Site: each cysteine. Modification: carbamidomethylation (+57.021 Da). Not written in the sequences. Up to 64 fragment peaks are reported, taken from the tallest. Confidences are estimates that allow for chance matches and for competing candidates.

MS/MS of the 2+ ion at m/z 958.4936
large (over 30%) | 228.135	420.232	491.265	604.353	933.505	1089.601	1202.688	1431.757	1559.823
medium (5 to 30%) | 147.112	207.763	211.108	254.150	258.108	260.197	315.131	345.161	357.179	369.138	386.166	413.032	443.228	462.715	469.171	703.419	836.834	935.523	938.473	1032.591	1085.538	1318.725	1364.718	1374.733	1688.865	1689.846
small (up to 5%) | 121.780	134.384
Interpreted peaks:
147.11  y1
260.20  y2
420.23  y3
491.27  y4
604.35  y5
703.42  y6
933.51  y8
1032.59  y9
1089.60  y10
1202.69  y11
1374.73  y13
1431.76  y14
1559.82  y16
1688.87  y17
228.14  b2
357.18  b3
211.11  b2-NH3
258.11  internal-QE
315.13  internal-QEG
345.16  internal-LAC
386.17  internal-QEGA
Call: VQEGAGGDLGVTEVLACIK [confident, 99%]
Mass error: +0.3 ppm; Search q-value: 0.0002; From protein: Dymeclin (LOC113504330, A0A7E5WPX8); Position in protein: 643-661

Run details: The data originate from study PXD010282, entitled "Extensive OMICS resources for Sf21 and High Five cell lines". Species in the dataset: Spodoptera frugiperda and Trichoplusia ni. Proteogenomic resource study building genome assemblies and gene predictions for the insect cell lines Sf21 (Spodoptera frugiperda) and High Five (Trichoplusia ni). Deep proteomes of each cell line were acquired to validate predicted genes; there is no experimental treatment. Recorded for this sample: strain: High Five; material: cells; extract: tryptic peptides, high pH reversed-phase prefractionated; method: MaxQuant Andromeda peak list, HCD FTMS. The sample was digested using trypsin. Fragment peaks have been charge-reduced to 1+ wherever their charge could be determined.